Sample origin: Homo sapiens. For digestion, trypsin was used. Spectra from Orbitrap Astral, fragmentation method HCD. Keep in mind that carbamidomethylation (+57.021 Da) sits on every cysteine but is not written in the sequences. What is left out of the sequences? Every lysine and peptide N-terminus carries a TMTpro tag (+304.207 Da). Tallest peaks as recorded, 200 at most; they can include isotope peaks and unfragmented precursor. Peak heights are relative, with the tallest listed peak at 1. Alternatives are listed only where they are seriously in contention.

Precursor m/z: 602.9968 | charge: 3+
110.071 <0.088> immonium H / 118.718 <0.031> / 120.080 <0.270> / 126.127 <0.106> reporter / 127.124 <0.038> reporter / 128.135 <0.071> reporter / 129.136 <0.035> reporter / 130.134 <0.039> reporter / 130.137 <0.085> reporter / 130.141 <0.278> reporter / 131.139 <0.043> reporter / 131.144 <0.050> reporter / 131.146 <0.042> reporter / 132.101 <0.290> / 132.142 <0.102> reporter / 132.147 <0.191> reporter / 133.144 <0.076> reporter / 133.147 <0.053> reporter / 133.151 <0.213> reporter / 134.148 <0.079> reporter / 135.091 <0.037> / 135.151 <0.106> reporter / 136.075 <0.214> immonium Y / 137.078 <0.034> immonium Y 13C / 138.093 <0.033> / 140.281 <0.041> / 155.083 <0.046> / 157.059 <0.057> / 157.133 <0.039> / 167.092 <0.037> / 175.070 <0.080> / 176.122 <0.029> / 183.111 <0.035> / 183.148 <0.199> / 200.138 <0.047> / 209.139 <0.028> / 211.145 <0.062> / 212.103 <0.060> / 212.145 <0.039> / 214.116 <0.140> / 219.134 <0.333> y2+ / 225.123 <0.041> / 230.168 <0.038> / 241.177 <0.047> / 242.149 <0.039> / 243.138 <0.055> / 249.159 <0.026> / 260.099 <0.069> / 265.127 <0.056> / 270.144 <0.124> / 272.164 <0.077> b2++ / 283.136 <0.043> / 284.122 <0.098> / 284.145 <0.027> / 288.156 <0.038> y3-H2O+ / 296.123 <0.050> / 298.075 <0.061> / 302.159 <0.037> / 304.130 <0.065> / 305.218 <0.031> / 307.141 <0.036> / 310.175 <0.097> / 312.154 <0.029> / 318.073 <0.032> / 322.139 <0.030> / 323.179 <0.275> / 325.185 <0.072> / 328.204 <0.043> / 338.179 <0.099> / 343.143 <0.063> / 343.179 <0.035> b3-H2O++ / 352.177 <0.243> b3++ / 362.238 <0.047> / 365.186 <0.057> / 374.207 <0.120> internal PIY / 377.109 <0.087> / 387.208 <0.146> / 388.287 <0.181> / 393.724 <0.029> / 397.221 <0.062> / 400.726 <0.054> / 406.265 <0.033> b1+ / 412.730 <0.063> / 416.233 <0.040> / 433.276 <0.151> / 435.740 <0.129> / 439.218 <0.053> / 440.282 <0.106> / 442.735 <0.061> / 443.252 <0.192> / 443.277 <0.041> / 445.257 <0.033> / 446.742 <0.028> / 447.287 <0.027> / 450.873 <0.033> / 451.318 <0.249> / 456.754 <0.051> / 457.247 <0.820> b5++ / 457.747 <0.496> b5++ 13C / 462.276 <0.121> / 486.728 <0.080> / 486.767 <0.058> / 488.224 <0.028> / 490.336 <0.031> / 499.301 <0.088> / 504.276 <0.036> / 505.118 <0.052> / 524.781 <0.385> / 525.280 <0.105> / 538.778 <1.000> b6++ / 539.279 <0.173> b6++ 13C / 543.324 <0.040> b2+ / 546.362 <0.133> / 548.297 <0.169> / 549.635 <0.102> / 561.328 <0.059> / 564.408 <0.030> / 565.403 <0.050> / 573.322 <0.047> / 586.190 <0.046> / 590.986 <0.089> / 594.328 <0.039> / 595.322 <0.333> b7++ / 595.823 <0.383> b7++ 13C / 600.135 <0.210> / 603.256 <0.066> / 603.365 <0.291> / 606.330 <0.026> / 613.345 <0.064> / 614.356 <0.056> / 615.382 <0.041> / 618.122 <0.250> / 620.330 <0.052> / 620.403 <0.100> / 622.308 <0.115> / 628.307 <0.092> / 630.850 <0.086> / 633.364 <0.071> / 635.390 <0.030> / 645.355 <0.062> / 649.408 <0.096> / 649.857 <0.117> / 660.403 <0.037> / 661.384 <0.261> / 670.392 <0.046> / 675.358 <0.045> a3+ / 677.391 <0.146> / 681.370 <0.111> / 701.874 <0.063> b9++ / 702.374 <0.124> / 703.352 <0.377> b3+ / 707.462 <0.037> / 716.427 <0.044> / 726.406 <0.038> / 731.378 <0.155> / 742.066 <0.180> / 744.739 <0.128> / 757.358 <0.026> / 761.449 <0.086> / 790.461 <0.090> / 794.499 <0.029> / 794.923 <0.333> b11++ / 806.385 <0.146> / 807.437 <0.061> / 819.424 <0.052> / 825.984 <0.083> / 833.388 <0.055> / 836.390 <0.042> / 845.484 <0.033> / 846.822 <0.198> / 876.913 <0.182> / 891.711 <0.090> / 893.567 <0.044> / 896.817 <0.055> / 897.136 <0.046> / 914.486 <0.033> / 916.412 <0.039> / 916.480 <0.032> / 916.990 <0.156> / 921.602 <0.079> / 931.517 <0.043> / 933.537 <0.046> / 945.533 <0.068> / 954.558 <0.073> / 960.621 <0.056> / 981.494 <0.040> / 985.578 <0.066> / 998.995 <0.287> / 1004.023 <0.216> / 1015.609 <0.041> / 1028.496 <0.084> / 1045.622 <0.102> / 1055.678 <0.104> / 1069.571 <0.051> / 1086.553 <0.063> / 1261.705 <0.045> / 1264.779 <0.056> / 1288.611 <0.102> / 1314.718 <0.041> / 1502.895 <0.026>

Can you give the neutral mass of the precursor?
First m/z − 1.00728, then × 3: 1805.969 Da.

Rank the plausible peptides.
THCPIYLVNVSSI (almost certain)

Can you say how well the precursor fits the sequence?
Since the calculated m/z is 602.9963, the error works out to +0.8 ppm.